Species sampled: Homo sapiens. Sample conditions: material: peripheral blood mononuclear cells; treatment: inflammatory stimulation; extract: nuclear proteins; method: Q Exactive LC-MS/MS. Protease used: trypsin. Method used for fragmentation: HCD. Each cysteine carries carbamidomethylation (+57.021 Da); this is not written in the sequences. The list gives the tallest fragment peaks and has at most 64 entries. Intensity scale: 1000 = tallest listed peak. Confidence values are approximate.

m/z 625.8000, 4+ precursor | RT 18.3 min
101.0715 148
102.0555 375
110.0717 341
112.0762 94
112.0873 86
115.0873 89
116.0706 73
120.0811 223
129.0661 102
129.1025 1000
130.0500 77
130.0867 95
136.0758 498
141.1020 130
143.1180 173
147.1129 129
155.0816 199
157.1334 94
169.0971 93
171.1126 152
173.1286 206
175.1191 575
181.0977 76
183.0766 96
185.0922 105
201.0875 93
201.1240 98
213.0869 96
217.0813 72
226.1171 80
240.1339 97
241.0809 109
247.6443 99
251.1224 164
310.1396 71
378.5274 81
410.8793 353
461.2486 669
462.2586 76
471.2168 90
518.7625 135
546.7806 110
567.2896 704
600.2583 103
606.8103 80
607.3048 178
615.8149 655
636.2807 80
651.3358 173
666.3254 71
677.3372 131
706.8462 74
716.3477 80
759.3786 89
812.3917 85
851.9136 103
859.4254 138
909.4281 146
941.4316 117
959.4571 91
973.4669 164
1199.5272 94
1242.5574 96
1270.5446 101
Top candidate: (pyro)-QAEKRSEEEEAPPDGAVAEYRR
Confidence in the match: almost certain
Modified residues: cyclisation to pyroglutamate on the N-terminus | Molecular formula: C104H162N32O40 | Precursor error: +3.3 ppm | Residues the ladder does not order: Q1-A2, E3-S6, G15-E19, Y20-R21
Ion assignments:
101.0715 148 "immonium Q"
102.0555 375 "immonium E"
110.0717 341 "none"
112.0762 94 "none"
112.0873 86 "immonium R-NH3"
115.0873 89 "none"
116.0706 73 "none"
120.0811 223 "none"
129.0661 102 "int(GA)"
129.1025 1000 "none"
130.0500 77 "none"
130.0867 95 "none"
136.0758 498 "immonium Y"
141.1020 130 "int(AP-CO)"
143.1180 173 "int(AV-CO)"
147.1129 129 "none"
155.0816 199 "a2"
157.1334 94 "none"
169.0971 93 "int(AP)"
171.1126 152 "int(AV)"
173.1286 206 "none"
175.1191 575 "y1"
181.0977 76 "none"
183.0766 96 "b2"
185.0922 105 "int(PD-CO)"
201.0875 93 "int(AE)"
201.1240 98 "none"
213.0869 96 "int(PD)"
217.0813 72 "int(SE)"
226.1171 80 "none"
240.1339 97 "none"
241.0809 109 "none"
247.6443 99 "y3^2+"
251.1224 164 "none"
310.1396 71 "int(PPD)"
378.5274 81 "y10^3+"
410.8793 353 "y11^3+"
461.2486 669 "y8^2+"
462.2586 76 "none"
471.2168 90 "b8^2+"
518.7625 135 "y9^2+"
546.7806 110 "none"
567.2896 704 "y10^2+"
600.2583 103 "b10^2+"
606.8103 80 "y11-H2O^2+"
607.3048 178 "y11-NH3^2+"
615.8149 655 "y11^2+"
636.2807 80 "none"
651.3358 173 "y12^2+"
666.3254 71 "b6-NH3"
677.3372 131 "y5-NH3"
706.8462 74 "y13-H2O^2+"
716.3477 80 "none"
759.3786 89 "none"
812.3917 85 "b7"
851.9136 103 "none"
859.4254 138 "none"
909.4281 146 "y16^2+"
941.4316 117 "b8"
959.4571 91 "none"
973.4669 164 "none"
1199.5272 94 "b10"
1242.5574 96 "a11"
1270.5446 101 "b11"